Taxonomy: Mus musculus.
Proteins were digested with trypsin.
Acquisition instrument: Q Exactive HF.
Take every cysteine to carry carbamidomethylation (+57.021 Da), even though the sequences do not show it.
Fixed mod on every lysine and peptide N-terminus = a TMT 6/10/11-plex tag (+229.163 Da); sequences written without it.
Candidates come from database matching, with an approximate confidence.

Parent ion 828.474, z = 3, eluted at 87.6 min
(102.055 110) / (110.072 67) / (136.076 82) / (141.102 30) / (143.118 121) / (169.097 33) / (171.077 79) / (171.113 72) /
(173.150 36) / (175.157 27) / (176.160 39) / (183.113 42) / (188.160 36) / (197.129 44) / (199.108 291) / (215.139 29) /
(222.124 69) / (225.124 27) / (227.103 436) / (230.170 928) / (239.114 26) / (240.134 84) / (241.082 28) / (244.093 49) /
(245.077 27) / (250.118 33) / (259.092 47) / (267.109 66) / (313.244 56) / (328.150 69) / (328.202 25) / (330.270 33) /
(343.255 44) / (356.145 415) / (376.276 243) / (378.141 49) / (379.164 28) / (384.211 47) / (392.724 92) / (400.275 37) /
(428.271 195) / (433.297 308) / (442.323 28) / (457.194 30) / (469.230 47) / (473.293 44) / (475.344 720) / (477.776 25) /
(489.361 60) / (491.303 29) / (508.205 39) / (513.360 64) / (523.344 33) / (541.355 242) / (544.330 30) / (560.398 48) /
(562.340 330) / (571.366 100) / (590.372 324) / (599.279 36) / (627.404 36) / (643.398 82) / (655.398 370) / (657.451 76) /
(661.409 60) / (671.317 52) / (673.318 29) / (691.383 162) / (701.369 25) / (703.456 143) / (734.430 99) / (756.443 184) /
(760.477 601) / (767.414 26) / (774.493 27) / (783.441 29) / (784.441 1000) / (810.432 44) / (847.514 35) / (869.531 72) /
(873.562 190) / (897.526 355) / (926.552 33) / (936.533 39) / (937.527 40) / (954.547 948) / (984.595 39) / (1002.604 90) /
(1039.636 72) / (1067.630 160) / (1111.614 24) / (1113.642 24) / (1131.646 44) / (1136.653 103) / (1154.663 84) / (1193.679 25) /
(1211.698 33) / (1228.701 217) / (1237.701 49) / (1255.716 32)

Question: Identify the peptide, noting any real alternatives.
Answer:
#1 PTLNELGISTPEELGLDKV, 0.99

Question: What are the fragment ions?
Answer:
mz,ion
102.055,imm E
143.118,int(LG-CO)
171.113,int(LG)
197.129,int(TL-H2O)
199.108,int(TP)
215.139,int(TL)
227.103,int(PE)
230.170,whole tag
241.082,int(EE-H2O)
244.093,int(NE)
259.092,int(EE)
328.150,int(TPE)
356.145,int(PEE)
400.275,a2
428.271,b2
457.194,int(TPEE)
469.230,int(PEEL)
473.293,int(DK)
475.344,y2
513.360,a3
523.344,b3-H2O
541.355,b3
590.372,y3
627.404,a4
643.398,int(GLDK)
655.398,b4
703.456,y4
756.443,a5
760.477,y5
767.414,b5-NH3
784.441,b5
869.531,a6
873.562,y6
897.526,b6
926.552,a7
936.533,b7-H2O
937.527,b7-NH3
954.547,b7
984.595,y7-H2O
1002.604,y7
1039.636,a8
1067.630,b8
1113.642,y8-H2O
1131.646,y8
1136.653,b9-H2O
1154.663,b9
1228.701,y9
1237.701,b10-H2O
1255.716,b10

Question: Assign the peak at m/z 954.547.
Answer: m/z 954.547 is labelled b7, which refers to the first 7 residues (PTLNELG), charge 1+.